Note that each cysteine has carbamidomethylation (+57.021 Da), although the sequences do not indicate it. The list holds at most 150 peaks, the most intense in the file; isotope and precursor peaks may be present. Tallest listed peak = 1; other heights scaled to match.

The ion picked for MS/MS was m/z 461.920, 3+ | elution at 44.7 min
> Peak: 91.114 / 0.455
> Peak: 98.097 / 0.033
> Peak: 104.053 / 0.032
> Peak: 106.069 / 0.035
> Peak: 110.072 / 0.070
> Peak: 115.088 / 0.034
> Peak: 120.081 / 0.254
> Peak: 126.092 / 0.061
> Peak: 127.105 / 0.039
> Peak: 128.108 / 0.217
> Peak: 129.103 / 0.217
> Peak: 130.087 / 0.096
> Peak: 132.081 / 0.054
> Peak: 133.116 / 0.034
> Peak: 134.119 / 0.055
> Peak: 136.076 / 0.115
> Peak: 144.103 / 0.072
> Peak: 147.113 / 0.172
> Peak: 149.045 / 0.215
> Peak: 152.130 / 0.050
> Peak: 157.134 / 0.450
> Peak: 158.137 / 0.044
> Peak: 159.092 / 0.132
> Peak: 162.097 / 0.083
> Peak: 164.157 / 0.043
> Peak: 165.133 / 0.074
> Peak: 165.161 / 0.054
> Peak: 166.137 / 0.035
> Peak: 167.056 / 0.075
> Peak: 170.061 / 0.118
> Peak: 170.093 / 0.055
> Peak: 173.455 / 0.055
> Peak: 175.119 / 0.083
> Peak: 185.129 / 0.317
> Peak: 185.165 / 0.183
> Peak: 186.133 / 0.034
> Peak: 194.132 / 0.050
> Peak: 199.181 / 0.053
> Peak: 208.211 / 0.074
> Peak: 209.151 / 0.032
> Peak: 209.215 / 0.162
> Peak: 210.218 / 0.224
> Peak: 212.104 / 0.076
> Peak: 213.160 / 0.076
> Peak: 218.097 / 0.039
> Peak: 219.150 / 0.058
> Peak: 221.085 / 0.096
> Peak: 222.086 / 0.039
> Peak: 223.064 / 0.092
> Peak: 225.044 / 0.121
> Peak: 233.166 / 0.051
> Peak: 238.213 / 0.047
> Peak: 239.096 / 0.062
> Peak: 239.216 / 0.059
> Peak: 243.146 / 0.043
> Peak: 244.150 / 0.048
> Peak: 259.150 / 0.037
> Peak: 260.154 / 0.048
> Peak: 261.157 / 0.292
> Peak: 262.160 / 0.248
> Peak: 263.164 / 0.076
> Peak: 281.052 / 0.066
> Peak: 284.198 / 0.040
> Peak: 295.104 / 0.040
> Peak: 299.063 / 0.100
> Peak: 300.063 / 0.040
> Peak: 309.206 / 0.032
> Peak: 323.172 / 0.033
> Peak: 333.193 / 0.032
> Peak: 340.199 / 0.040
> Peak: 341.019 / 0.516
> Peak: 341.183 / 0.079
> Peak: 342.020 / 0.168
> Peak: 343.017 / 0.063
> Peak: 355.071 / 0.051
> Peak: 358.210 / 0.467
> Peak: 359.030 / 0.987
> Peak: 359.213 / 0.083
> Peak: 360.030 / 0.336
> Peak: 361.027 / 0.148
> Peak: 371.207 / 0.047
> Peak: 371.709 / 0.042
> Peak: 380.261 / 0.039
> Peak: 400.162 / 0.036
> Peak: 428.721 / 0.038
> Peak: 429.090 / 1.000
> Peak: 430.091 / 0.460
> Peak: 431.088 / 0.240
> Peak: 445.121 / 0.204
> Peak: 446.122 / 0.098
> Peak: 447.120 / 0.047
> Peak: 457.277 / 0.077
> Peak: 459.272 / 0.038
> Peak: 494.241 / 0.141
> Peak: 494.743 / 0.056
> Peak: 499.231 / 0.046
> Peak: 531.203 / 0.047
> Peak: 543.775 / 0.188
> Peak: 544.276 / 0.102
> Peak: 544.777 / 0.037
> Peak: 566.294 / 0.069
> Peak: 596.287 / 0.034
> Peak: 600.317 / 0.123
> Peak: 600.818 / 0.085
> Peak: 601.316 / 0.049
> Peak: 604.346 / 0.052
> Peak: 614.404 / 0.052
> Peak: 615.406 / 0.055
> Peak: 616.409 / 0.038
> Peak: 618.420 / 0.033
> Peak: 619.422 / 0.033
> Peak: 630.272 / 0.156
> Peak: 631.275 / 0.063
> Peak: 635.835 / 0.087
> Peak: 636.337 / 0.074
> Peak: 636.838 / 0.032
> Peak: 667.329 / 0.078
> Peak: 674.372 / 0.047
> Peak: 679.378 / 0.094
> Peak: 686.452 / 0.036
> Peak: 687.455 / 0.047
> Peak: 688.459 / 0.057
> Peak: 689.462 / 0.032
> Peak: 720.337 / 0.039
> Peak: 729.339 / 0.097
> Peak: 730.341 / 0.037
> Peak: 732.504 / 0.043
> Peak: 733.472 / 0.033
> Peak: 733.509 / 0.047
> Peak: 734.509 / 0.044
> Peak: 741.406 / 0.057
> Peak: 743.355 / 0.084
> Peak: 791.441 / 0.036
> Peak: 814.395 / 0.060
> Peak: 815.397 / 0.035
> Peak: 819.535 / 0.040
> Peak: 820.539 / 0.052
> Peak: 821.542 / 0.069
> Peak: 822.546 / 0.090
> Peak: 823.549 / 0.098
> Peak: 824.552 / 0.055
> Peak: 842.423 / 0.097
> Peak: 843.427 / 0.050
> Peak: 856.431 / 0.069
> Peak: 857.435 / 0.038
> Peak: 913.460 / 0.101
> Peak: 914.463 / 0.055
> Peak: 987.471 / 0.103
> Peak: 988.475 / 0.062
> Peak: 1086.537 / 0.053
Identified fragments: y1 = 147.113 | y2 = 261.157 | y3 = 358.210 | y4 = 457.277 | y5 = 604.346 | y6 = 741.406 | y6 2+ = 371.207 | y7 = 856.431 | y7 2+ = 428.721 | y8 = 987.471 | y8 2+ = 494.241 | y9 = 1086.537 | y9 2+ = 543.775 | y10 2+ = 600.317 | y11 2+ = 635.835 | b2 = 185.129 | y1-H2O = 129.103 | y1-NH3 = 130.087 | y2-H2O = 243.146 | y3-H2O = 340.199 | y3-NH3 = 341.183 | a2 = 157.134 | int. ALV = 284.198 | int. DHF = 400.162 | int. DHFV = 499.231 | int. MDHF = 531.203 | M immonium = 104.053 | H immonium = 110.072 | F immonium = 120.081 | a2 isotope = 158.137 | b2 isotope = 186.133 | y3 isotope = 359.213 | y6 2+ isotope = 371.709 | y8 2+ isotope = 494.743 | y9 2+ isotope = 544.276 | y9 2+ 2nd isotope = 544.777 | y10 2+ isotope = 600.818 | y10 2+ 2nd isotope = 601.316 | y11 2+ isotope = 636.337 | y11 2+ 2nd isotope = 636.838 | y7 isotope = 857.435 | y8 isotope = 988.475
Candidate peptides:
#1 IALVMDHFVPNK 0.99
Modifications: none
Elemental formula: C64H102N16O16S
Calculated monoisotopic mass: 1382.7380 Da
Intensity explained: 28%
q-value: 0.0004
Observed mass: 1382.738 Da

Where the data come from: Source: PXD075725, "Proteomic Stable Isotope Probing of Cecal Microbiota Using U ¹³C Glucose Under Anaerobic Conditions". Proteomic stable isotope probing was used to identify active members of mouse cecal microbiota that assimilate carbon from glucose. Cecal microbiota were incubated anaerobically in deoxygenated M9 medium with 100% U-13C glucose, and proteins were analysed by metaproteomics to measure 13C incorporation. Sample conditions: organism: mouse cecal microbiota; treatment: 100% U-13C glucose labelling; medium: deoxygenated M9 medium with 0.3 g/L sodium thioglycolate; setting: anaerobic incubation. Digestion of the proteins employed trypsin. Instrument = Orbitrap Fusion Lumos; fragmentation = HCD.